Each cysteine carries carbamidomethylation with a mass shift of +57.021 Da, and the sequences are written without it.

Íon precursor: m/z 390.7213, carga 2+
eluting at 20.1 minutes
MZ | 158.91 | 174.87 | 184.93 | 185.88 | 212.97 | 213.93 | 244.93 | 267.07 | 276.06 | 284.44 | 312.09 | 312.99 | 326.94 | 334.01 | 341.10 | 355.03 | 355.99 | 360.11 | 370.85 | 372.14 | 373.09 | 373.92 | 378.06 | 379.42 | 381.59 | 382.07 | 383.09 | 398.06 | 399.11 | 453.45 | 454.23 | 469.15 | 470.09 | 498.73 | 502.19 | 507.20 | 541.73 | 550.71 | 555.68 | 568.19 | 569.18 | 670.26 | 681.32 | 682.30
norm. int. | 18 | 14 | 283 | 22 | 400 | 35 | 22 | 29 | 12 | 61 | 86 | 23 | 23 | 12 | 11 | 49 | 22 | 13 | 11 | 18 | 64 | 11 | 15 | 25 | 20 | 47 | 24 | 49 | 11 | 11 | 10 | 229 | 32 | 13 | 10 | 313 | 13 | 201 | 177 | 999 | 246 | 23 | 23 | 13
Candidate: VLVAAHGN, firm, 98%
Monoisotopic mass: 779.4290 Da
Precursor mass error: -1.2 ppm
Matched intensity: 64%
Bonds covered: 5 of 7
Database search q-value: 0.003
Measured neutral mass: 779.428 Da
What each peak is: 184.93 = a2, 212.97 = b2, 312.09 = b3, 326.94 = y3, 398.06 = y4, 399.11 = y4 13C, 469.15 = y5, 470.09 = y5 13C, 568.19 = y6, 569.18 = y6 13C, 681.32 = y7, 682.30 = y7 13C

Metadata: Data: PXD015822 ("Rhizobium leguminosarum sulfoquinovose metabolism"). This sample is of Rhizobium cf. leguminosarum origin. Whole-cell lysates in SDS buffer, acetone precipitation, urea/thiourea resuspension, TCEP reduction, chloroacetamide alkylation, overnight trypsin digestion, C18 StageTip cleanup; label-free DDA on LTQ Orbitrap Elite. Recorded for this sample: material: whole cell lysate; treatment: sulfoquinovose. Digestion of the proteins employed trypsin. How were the spectra acquired? On LTQ Orbitrap Elite, using CID. Expect fragment mass errors of up to 0.5 m/z.